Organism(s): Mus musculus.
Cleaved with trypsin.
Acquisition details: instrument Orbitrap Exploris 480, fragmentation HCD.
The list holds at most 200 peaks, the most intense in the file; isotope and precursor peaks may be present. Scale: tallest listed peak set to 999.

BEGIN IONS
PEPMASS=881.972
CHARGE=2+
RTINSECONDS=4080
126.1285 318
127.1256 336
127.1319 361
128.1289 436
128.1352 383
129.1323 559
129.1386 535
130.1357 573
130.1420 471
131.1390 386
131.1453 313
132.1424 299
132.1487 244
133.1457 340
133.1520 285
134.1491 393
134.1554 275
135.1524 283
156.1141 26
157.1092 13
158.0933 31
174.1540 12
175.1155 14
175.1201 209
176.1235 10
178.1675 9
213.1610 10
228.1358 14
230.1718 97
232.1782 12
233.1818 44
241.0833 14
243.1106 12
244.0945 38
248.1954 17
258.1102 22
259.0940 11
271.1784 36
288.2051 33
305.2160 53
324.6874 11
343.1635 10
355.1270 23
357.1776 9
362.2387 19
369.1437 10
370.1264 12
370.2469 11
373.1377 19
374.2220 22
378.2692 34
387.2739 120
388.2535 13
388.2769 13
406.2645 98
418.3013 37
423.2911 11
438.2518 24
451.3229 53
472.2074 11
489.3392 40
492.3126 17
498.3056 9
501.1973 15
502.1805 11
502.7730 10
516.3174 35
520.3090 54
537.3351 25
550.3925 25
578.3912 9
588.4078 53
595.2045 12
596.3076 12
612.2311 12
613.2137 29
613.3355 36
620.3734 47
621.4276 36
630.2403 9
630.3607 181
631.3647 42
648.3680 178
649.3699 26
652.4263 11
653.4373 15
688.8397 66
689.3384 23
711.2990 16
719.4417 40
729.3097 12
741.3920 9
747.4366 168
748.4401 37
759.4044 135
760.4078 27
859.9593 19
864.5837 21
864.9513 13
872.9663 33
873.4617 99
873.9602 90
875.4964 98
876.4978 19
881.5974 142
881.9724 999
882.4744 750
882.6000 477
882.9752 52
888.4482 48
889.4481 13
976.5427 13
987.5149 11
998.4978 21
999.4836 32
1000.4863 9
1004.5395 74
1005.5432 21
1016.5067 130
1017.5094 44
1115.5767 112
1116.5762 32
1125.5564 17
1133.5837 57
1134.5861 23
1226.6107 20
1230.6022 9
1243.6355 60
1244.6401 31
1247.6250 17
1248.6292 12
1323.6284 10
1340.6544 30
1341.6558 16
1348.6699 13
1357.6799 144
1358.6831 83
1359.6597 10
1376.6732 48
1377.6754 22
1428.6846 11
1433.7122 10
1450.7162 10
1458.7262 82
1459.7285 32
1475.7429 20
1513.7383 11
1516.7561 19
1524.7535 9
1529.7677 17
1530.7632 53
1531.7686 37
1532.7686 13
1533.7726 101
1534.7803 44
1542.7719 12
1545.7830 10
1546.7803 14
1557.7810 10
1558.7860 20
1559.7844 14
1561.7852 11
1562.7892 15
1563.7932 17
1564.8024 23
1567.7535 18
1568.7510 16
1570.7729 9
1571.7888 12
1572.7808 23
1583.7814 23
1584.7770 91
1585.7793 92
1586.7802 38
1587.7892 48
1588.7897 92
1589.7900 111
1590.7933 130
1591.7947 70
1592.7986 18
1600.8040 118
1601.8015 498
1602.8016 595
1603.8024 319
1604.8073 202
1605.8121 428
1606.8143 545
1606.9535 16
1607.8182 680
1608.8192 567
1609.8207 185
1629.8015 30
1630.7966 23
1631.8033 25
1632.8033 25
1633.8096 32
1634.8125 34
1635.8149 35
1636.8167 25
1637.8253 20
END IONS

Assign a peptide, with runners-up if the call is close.
[TMTpro]-TNQVQEENEVLR (0.99)

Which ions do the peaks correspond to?
881.9724 [parent^2], 882.4744 [parent^2+i], 130.1357 [tag reporter], 129.1323 [tag reporter], 129.1386 [tag reporter], 130.1420 [tag reporter], 128.1289 [tag reporter], 134.1491 [tag reporter], 131.1390 [tag reporter], 128.1352 [tag reporter], 127.1319 [tag reporter], 133.1457 [tag reporter], 127.1256 [tag reporter], 126.1285 [tag reporter], 131.1453 [tag reporter], 132.1424 [tag reporter], 133.1520 [tag reporter], 135.1524 [tag reporter], 134.1554 [tag reporter], 132.1487 [tag reporter], 175.1201 [y1], 630.3607 [y5], 648.3680 [b3], 747.4366 [b4], 1357.6799 [y11], 759.4044 [y6], 1016.5067 [y8], 387.2739 [y3], 1115.5767 [y9], 873.4617 [parent-NH3^2], 875.4964 [b5], 406.2645 [b1], 873.9602 [parent-NH3^2+i], 1358.6831 [y11+i], 1004.5395 [b6], 1243.6355 [y10], 1133.5837 [b7], 520.3090 [b2], 305.2160 [whole tag], 882.9752 [parent^2+2i], 888.4482 [y7], 1376.6732 [b9], 620.3734 [a3], 1017.5094 [y8+i], 631.3647 [y5+i], 719.4417 [a4], 748.4401 [b4+i], 271.1784 [y2-NH3], 613.3355 [y5-NH3], 516.3174 [y4], 378.2692 [a1], 872.9663 [parent-H2O^2], 288.2051 [y2], 999.4836 [y8-NH3], 1116.5762 [y9+i], 1244.6401 [y10+i], 158.0933 [y1-NH3], 1340.6544 [y11-NH3], 760.4078 [y6+i], 649.3699 [b3+i], 355.1270 [internal-EEN-H2O], 1134.5861 [b7+i], 1377.6754 [b9+i], 998.4978 [y8-H2O], 1005.5432 [b6+i], 1226.6107 [y10-NH3], 1475.7429 [b10], 373.1377 [internal-EEN], 876.4978 [b5+i], 492.3126 [a2], 1247.6250 [b8], 1341.6558 [y11-NH3+i], 501.1973 [internal-QEEN], 388.2769 [y3+i], 889.4481 [y7+i], 976.5427 [a6], 157.1092 [y1-H2O], 1348.6699 [a9], 1248.6292 [b8+i], 1571.7888 [b11-NH3], 987.5149 [b6-NH3], 370.2469 [y3-NH3], 502.1805 [internal-EENE], 472.2074 [internal-ENEV], 343.1635 [internal-NEV], 176.1235 [y1+i], 741.3920 [y6-H2O], 1000.4863 [y8-NH3+i], 1230.6022 [b8-NH3], 498.3056 [y4-H2O], 357.1776 [internal-VQE]

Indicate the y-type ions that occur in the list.
y1, y2, y3, y4, y5, y6, y7, y8, y9, y10 and y11.

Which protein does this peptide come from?
WD repeat-containing protein 91 (Wdr91, Q7TMQ7), residues 185 to 196.

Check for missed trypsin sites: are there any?
It has none.